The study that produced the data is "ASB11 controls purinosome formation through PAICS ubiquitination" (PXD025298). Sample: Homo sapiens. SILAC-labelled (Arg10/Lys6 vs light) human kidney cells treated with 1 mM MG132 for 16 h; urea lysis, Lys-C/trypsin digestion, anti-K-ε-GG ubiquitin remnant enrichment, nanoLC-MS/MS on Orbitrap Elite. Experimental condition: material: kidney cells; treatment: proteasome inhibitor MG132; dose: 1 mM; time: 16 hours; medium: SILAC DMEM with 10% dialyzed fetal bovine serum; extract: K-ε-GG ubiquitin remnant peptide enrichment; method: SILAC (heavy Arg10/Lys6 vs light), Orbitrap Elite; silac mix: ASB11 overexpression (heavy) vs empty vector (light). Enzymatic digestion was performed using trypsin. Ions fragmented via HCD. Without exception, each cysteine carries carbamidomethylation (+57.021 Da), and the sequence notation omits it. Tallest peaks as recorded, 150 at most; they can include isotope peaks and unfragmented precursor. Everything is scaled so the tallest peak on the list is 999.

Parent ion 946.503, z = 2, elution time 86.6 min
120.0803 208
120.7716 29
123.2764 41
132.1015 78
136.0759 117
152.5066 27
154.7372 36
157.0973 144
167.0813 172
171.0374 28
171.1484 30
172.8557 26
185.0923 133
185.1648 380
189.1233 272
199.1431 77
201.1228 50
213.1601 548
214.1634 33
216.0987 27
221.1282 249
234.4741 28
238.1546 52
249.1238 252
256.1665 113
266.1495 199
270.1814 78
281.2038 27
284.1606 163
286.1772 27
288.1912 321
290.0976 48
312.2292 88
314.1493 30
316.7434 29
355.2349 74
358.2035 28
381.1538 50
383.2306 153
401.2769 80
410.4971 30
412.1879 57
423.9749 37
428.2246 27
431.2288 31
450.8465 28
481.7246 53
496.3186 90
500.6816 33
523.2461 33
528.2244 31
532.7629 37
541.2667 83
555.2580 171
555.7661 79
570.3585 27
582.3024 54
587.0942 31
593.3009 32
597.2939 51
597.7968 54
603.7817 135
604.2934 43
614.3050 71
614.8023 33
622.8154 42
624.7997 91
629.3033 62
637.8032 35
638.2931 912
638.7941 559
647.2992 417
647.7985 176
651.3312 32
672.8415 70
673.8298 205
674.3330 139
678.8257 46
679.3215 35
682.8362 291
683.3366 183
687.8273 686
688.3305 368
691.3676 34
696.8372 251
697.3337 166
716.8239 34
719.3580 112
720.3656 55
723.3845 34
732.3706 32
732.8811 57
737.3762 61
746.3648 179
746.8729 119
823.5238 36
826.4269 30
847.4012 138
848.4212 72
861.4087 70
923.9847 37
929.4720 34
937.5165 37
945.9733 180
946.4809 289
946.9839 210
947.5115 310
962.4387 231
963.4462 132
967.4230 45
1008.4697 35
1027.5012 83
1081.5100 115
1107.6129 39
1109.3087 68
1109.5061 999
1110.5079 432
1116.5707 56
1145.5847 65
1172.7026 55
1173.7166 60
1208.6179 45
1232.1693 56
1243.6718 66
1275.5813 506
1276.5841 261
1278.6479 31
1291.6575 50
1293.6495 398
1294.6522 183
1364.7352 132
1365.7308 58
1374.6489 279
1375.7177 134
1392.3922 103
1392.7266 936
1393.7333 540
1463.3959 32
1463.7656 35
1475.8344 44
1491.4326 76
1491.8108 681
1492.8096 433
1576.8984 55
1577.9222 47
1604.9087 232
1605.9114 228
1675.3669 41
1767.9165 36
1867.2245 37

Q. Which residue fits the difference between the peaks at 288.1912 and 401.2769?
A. The gap comes to 113.0857. The residue that fits is leucine or isoleucine (L/I), residue mass 113.0841.

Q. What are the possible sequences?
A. TFYGLHQDFPSVVLVGL
Estimated confidence: 99%

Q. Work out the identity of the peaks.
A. b9+ (1109.5061); b11-H2O++ (638.2931); b12-H2O++ (687.8273); b11-H2O++ iso1 (638.7941); int(VL) (213.1601); b11-H2O+ (1275.5813); b9+ iso1 (1110.5079); b11++ (647.2992); int(VL-CO) (185.1648); b12-H2O++ iso1 (688.3305); y3+ (288.1912); b12-H2O+ (1374.6489); y2+ (189.1233); b11-H2O+ iso1 (1276.5841); b2+ (249.1238); b12++ (696.8372); a2+ (221.1282); b8+ (962.4387); immonium F (120.0803); int(PSV-H2O) (266.1495); b13++ (746.3648); b11++ iso1 (647.7985); int(PS-H2O) (167.0813); b9++ (555.2580); b12++ iso1 (697.3337); int(PSV) (284.1606); int(PSVV) (383.2306); int(VG) (157.0973); b7+ (847.4012); b10++ (603.7817); int(PS) (185.0923); b8+ iso1 (963.4462); b13++ iso1 (746.8729); immonium Y (136.0759); a9+ (1081.5100); b6+ (719.3580); int(PSVVL) (496.3186); int(VVL) (312.2292); y4+ (401.2769); b9++ iso1 (555.7661); y1+ (132.1015); y3-H2O+ (270.1814); int(VV) (199.1431); b13-H2O++ (737.3762); b3+ (412.1879); b6+ iso1 (720.3656); b5+ (582.3024); b8++ (481.7246); int(HQD) (381.1538); b10++ iso1 (604.2934); parent-H2O++ (937.5165); y14-NH3+ (1463.7656); a6+ (691.3676); int(VL) iso1 (214.1634); int(FPSV) (431.2288); int(HQDF) (528.2244); int(VV-CO) (171.1484); int(SVV) (286.1772)

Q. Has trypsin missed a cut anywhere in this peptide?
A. There are none.